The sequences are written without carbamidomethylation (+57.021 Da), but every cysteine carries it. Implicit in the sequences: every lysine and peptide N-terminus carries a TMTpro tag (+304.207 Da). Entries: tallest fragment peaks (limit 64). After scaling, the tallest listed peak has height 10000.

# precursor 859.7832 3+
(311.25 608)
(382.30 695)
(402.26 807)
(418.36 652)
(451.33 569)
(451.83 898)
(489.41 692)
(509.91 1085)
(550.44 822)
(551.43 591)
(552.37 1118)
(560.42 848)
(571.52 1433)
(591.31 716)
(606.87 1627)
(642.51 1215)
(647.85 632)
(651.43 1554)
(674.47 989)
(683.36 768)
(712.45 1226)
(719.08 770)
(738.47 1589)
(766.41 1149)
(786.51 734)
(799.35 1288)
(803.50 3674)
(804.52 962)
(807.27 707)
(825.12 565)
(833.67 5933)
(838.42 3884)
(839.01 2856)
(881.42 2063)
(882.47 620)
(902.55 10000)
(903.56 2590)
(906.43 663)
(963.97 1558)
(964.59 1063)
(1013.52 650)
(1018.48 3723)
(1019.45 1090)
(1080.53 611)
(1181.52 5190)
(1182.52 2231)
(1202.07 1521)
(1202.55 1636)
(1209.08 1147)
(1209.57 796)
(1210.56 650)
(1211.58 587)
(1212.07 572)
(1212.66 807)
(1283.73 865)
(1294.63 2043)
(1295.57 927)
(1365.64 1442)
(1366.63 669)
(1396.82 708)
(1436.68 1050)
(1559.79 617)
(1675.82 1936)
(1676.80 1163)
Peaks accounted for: 402.26 -> b5²⁺, 418.36 -> b1, 451.83 -> b6²⁺, 489.41 -> b2, 509.91 -> y8²⁺, 552.37 -> y4, 560.42 -> b3, 571.52 -> b9²⁺, 591.31 -> y9²⁺, 606.87 -> b10²⁺, 642.51 -> b11²⁺, 647.85 -> y10²⁺, 651.43 -> y5, 674.47 -> b4, 683.36 -> y11²⁺, 719.08 -> y12²⁺, 766.41 -> y6, 786.51 -> b5-NH3, 803.50 -> b5, 804.52 -> b5 13C, 838.42 -> y15²⁺, 881.42 -> y7, 882.47 -> y7 13C, 902.55 -> b6, 903.56 -> b6 13C, 906.43 -> b15²⁺, 963.97 -> b16²⁺, 1013.52 -> b17²⁺, 1018.48 -> y8, 1019.45 -> y8 13C, 1080.53 -> y20²⁺, 1181.52 -> y9, 1182.52 -> y9 13C, 1202.55 -> b20²⁺, 1212.66 -> b10, 1283.73 -> b11, 1294.63 -> y10, 1295.57 -> y10 13C, 1365.64 -> y11, 1366.63 -> y11 13C, 1396.82 -> b12, 1436.68 -> y12, 1559.79 -> b13, 1675.82 -> y15, 1676.80 -> y15 13C
Rank 1: LAANEVPAAAAIYHDDVYVDR (confident)
Mods: only the fixed ones
Elemental formula: C109[13C]7H178N28[15N]2O36
Share of listed intensity explained: 75%
Backbone bonds with an ion: 16 of 20
From protein: Putative prolyl aminopeptidase (KY5_0794c, A0A291Q2I3)
Protein's organism: Streptomyces formicae
Precursor neutral mass: 2576.328 Da

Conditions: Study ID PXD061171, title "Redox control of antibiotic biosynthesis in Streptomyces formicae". The material is from Streptomyces formicae. Sample details: material: whole-cell biomass; medium: SFM agar; time: 5 days growth. Digested with trypsin. The measurements used Orbitrap Eclipse as the mass spectrometer and CID for fragmentation. Fragment tolerance: 0.5 m/z.